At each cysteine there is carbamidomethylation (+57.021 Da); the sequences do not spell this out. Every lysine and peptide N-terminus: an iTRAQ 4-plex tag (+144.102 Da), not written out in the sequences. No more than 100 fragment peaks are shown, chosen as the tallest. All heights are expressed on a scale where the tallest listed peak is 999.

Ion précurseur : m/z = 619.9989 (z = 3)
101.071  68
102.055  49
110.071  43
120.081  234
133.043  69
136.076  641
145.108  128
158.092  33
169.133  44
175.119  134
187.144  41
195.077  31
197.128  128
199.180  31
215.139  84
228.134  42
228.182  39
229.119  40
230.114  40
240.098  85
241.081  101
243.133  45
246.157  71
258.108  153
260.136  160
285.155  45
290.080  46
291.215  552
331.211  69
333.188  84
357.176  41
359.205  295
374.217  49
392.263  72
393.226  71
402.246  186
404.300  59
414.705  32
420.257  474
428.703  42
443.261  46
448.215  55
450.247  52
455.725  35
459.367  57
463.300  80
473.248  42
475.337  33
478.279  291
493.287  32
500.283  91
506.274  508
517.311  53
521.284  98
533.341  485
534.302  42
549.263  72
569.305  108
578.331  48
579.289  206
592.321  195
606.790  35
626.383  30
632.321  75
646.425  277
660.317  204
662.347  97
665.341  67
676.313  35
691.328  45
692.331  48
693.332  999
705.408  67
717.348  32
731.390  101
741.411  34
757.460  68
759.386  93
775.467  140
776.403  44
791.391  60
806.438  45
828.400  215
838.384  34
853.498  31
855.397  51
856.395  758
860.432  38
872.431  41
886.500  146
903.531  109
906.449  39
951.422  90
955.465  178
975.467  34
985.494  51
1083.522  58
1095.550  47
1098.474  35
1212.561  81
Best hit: TFGENYVQELLEK
Chance of being right: 99%
Mods: only the fixed ones | Chemical formula: C79[13C]6H132N18[15N]2O26 | Intensity explained: 58% | Bonds covered: 12 of 12 | Measured neutral mass: 1856.975 Da | Order not shown by the fragments: none
Peak annotations: Imm-Q 101.07, Imm-E 102.06, Imm-F 120.08, Imm-Y 136.08, whole tag 145.11, internal EL-CO 215.14, internal VQ 228.13, internal QE-CO 230.11, internal QE-H2O 240.10, internal EL 243.13, b1 246.16, internal QE 258.11, y1 291.22, internal VQE 357.18, b2 393.23, y2-H2O 402.25, y2 420.26, y6-H2O++ 443.26, b3 450.25, y7-NH3++ 493.29, y3 533.34, b4 579.29, y4 646.43, a5 665.34, b5 693.33, y5-H2O 757.46, y5 775.47, a6 828.40, b6-H2O 838.38, b6 856.40, y6-NH3 886.50, y6 903.53, b7 955.47, b8 1083.52, b9 1212.56

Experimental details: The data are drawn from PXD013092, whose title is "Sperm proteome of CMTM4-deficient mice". Organism(s): Mus musculus. Experimental condition: material: sperm; itraq mix: Cmtm4 knockout and wild type. Enzyme used for proteolysis: trypsin. Spectrometer: Q Exactive.